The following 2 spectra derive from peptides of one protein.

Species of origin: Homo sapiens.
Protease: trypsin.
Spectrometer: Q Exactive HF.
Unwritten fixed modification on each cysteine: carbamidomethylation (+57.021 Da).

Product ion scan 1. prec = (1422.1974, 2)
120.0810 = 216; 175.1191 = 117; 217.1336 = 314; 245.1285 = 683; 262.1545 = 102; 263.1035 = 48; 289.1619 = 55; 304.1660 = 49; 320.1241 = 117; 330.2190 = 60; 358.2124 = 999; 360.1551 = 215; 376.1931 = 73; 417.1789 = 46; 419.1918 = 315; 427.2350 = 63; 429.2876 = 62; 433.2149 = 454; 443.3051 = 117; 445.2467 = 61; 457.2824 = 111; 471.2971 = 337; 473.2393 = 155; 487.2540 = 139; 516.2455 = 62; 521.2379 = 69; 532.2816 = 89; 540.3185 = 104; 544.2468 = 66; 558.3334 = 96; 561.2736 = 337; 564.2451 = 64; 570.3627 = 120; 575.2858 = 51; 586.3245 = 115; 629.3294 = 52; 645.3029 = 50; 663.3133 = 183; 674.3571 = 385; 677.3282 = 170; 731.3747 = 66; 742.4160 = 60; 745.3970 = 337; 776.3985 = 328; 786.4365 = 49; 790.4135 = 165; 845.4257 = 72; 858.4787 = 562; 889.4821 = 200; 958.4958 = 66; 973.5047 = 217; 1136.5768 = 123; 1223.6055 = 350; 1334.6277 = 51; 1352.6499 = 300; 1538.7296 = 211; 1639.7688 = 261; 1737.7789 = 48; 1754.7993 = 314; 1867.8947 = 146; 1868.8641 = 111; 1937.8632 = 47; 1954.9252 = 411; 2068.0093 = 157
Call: VGFDPFLLSIDTWESYDLALQGSNR (0.99)
Fragment matches:
int. PFL 358.2124
int. PF 245.1285
y_8 858.4787
y_4 433.2149
y_17 1954.9252
y_6 674.3571
y_11 1223.6055
int. PFLL 471.2971
y_5 561.2736
y_7 745.3970
b_7 776.3985
b_4 419.1918
y_15 1754.7993
int. PF-CO 217.1336
y_12 1352.6499
y_14 1639.7688
y_9 973.5047
immonium F 120.0810
int. FDP 360.1551
y_13 1538.7296
b_8 889.4821
b_6 663.3133
y_18 2068.0093
int. DPFL 473.2393
y_16 1867.8947
y_10 1136.5768
y_1 175.1191
int. GFD 320.1241
y_3 376.1931
b_9-H2O 958.4958
y_5-NH3 544.2468
b_5 516.2455
y_2 289.1619
y_12-H2O 1334.6277
b_6-H2O 645.3029
b_3 304.1660
y_15-NH3 1737.7789
int. FD 263.1035
int. TWE 417.1789

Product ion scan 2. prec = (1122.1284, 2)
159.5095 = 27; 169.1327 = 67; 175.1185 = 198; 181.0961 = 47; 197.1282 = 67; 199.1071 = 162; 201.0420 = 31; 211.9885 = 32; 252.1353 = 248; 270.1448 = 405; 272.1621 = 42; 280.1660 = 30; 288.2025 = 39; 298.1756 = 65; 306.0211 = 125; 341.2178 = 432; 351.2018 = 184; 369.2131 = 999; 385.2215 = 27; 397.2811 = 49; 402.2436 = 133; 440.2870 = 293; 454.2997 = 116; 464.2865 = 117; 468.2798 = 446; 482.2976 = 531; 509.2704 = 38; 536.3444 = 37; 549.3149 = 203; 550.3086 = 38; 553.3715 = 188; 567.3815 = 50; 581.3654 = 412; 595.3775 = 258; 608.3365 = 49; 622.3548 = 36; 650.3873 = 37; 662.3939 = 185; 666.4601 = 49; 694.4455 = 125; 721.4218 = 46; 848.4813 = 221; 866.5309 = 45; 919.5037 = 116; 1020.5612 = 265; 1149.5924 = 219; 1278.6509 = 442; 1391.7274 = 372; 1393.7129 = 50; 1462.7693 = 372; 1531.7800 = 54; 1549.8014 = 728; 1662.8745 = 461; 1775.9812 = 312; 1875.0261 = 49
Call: VPTAVLLSALEETAWLFNLR (0.99)
Fragment matches:
b_4 369.2131
y_13 1549.8014
int. PTAVL 482.2976
y_14 1662.8745
b_5 468.2798
y_10 1278.6509
a_4 341.2178
b_6 581.3654
int. PTA 270.1448
y_11 1391.7274
y_12 1462.7693
y_15 1775.9812
a_5 440.2870
y_8 1020.5612
int. PTAVLL 595.3775
int. PTA-H2O 252.1353
y_6 848.4813
y_9 1149.5924
y_4 549.3149
y_1 175.1185
a_6 553.3715
y_5 662.3939
b_4-H2O 351.2018
int. PT 199.1071
y_3 402.2436
b_7 694.4455
y_7 919.5037
b_2 197.1282
a_2 169.1327
b_3 298.1756
y_13-H2O 1531.7800
int. AVLL 397.2811
y_16 1875.0261
int. PT-H2O 181.0961
int. TAV 272.1621
y_2 288.2025
b_3-H2O 280.1660
y_3-NH3 385.2215

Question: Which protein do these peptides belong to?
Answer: Xaa-Pro aminopeptidase 2 (XPNPEP2, O43895).

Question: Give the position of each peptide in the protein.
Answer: VGFDPFLLSIDTWESYDLALQGSNR (154-178), VPTAVLLSALEETAWLFNLR (233-252).

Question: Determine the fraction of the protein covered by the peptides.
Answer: Coverage 7% (45/674 residues).